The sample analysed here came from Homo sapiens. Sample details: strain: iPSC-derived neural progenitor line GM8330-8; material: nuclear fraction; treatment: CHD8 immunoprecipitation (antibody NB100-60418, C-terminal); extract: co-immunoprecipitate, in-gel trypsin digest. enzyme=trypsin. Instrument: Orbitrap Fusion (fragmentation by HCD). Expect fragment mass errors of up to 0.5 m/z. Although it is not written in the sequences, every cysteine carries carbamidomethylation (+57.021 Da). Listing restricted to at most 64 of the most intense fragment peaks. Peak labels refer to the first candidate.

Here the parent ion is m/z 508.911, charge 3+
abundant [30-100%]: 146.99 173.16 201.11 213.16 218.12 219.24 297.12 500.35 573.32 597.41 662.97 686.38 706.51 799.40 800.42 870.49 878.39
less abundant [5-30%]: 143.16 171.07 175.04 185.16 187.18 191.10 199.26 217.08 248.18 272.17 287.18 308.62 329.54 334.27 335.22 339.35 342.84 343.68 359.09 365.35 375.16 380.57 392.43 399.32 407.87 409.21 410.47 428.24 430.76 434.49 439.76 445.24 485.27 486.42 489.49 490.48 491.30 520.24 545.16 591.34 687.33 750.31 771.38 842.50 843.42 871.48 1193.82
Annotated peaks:
mz,ion
146.99,y1
248.18,y2
520.24,y5
750.31,y7
878.39,y8
439.76,y8++
489.49,y9++
597.41,y11++
662.97,y12++
706.51,y13++
201.11,b2
173.16,a2
Peptide call: LSMSEVKDDNSATK
How sure: high, 99%
Chemical formula: C61H105N17O26S | Explained intensity: 26% | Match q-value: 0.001 | Source protein: Disks large homolog 5 (DLG5, Q8TDM6) | Taxon: Homo sapiens | Observed mass: 1523.711 Da | Stretches of unproven order: S4-E5, N10-A12